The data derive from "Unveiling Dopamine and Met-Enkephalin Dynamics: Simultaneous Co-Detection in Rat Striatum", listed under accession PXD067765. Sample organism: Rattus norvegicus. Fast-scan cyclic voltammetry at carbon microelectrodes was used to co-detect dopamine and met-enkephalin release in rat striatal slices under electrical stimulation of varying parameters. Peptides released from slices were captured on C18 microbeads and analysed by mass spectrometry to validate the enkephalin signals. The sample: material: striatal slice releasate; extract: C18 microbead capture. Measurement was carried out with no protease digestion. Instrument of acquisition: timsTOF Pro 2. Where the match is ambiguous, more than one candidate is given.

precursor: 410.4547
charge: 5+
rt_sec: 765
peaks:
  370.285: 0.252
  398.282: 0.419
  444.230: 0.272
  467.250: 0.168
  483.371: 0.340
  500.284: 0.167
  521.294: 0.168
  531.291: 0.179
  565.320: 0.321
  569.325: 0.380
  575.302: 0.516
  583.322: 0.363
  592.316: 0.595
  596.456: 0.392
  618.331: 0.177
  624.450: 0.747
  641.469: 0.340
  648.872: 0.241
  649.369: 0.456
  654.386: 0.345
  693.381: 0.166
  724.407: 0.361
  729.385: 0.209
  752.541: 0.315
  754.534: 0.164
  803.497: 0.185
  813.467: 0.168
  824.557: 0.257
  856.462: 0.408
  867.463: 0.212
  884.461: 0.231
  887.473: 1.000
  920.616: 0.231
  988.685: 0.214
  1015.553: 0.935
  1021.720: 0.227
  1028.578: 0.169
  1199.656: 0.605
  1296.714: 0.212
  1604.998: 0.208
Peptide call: RKLILKPAIKYTRPTHL 0.99
Share of listed intensity explained: 46% | Backbone bonds with an ion: 9 of 16 | From protein: Microtubule-associated protein 2 (Map2, P15146) | Residues: 1490-1506 | Organism: Rattus norvegicus | Observed mass: 2047.237 Da | Order not fixed by the main ion series: R1-L3, T12-R13, P14-L17
Peak assignments: 370.285 a(3), 398.282 b(3), 444.230 y(7)^2, 467.250 y(4), 596.456 a(5), 624.450 b(5), 648.872 y(11)^2, 724.407 y(6), 752.541 b(6), 887.473 y(7), 920.616 b(8), 1015.553 y(8), 1199.656 y(10), 1296.714 y(11)